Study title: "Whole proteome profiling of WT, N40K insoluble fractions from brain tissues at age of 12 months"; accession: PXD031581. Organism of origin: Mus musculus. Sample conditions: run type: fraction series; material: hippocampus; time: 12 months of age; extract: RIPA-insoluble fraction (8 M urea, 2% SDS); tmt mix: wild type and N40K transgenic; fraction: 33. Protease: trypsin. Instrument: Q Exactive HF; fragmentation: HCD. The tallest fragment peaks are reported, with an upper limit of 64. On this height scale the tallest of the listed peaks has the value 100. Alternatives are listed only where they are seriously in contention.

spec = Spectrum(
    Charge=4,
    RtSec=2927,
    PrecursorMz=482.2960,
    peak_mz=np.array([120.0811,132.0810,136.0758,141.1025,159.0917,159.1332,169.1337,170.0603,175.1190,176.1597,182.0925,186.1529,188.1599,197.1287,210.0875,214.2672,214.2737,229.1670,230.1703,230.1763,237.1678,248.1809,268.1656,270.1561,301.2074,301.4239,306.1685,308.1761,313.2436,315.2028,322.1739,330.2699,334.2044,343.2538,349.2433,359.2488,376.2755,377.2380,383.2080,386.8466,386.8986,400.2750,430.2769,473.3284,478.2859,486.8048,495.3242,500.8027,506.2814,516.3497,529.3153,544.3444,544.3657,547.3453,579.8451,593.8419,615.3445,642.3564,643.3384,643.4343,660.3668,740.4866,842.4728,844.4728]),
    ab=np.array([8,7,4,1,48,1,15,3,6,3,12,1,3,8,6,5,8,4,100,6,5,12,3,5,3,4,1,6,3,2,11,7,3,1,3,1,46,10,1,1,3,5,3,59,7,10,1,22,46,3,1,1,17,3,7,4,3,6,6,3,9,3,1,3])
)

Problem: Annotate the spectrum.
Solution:
- y1, 376.2755
- y2, 473.3284
- y2++, 237.1678
- y3, 544.3657
- y4, 643.4343
- y5, 740.4866
- b1, 377.2380
- b2, 506.2814
- b3, 643.3384
- b3++, 322.1739
- b4++, 500.8027
- b4+++, 334.2044
- b5++, 593.8419
- y1-NH3, 359.2488
- a1, 349.2433
- a2, 478.2859
- a3, 615.3445
- int(PV-CO), 169.1337
- int(PV), 197.1287
- int(PVA), 268.1656
- int(WPV), 383.2080
- int(HK(tmt)), 495.3242
- int(K(tmt)W-CO), 516.3497
- int(K(tmt)W), 544.3444
- immonium F, 120.0811
- immonium W, 159.0917
- intact tag, 230.1703

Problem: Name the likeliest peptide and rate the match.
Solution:
1) (tmt)-FEHK(tmt)WPVAPK(tmt) | 0.99

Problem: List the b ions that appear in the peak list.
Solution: b1, b2, b3, b4 and b5.

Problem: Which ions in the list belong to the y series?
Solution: y1, y2, y3, y4 and y5.

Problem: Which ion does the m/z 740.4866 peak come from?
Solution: m/z 740.4866 is y5: the last 5 residues (PVAPK), charge 1+.

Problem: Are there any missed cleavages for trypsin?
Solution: The number of missed sites is 1: after K4.